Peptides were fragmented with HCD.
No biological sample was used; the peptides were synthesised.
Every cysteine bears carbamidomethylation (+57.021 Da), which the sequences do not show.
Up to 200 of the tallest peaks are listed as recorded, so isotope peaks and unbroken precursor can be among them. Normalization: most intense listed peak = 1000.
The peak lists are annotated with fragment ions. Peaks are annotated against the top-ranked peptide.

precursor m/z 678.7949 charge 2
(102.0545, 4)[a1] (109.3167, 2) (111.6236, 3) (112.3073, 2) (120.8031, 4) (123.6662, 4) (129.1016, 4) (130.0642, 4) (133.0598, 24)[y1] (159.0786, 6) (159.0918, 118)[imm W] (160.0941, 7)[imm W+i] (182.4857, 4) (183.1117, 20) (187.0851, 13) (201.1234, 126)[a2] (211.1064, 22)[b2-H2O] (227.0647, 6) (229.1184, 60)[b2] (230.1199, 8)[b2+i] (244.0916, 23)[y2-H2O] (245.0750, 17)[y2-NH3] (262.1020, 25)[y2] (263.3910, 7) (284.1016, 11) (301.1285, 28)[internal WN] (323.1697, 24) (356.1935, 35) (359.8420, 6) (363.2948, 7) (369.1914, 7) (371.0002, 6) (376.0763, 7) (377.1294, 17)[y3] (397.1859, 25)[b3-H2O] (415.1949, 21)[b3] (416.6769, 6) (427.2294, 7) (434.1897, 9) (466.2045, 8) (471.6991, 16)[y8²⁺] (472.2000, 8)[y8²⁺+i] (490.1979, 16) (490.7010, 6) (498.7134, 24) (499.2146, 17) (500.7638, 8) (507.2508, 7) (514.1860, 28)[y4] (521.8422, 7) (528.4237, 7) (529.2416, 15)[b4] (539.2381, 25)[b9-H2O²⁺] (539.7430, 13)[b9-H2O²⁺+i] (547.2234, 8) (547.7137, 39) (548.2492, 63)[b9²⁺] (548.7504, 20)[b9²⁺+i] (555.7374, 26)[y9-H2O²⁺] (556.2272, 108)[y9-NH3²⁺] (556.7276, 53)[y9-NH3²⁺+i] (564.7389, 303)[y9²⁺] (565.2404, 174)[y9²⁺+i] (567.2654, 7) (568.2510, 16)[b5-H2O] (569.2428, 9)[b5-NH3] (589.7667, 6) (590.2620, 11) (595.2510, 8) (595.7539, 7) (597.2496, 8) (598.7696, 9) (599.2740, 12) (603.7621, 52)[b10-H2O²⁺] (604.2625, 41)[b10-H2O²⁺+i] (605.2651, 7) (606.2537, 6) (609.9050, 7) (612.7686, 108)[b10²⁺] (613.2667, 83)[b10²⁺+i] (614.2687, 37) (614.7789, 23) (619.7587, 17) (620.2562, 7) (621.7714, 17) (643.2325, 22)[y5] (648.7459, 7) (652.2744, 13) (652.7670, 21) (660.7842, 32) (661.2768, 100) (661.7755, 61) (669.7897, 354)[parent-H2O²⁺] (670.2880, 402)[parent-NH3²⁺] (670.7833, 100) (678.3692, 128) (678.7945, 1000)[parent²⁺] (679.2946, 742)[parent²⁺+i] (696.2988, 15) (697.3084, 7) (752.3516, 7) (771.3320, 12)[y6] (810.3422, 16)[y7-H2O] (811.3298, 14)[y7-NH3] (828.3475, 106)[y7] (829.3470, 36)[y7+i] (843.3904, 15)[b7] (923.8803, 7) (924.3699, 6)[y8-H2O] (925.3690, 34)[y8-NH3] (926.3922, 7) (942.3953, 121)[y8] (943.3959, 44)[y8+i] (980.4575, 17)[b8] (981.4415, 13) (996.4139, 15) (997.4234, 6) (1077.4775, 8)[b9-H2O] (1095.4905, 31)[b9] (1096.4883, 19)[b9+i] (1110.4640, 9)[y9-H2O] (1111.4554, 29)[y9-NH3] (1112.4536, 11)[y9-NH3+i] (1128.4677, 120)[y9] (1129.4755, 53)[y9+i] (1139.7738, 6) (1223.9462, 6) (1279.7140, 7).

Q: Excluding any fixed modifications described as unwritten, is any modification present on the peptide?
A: No, there is none to report.

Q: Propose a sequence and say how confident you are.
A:
1. EVWNGKEHDEN (confidence 99%)

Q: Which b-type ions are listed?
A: b2, b3, b4, b7, b8, b9 and b10.

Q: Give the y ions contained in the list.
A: y1, y2, y3, y4, y5, y6, y7, y8 and y9.

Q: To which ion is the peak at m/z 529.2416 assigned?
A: The m/z 529.2416 peak is b4, meaning the first 4 residues (EVWN), charge 1+.

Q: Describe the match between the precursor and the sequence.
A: Calculated m/z: 678.7944; error: +0.8 ppm.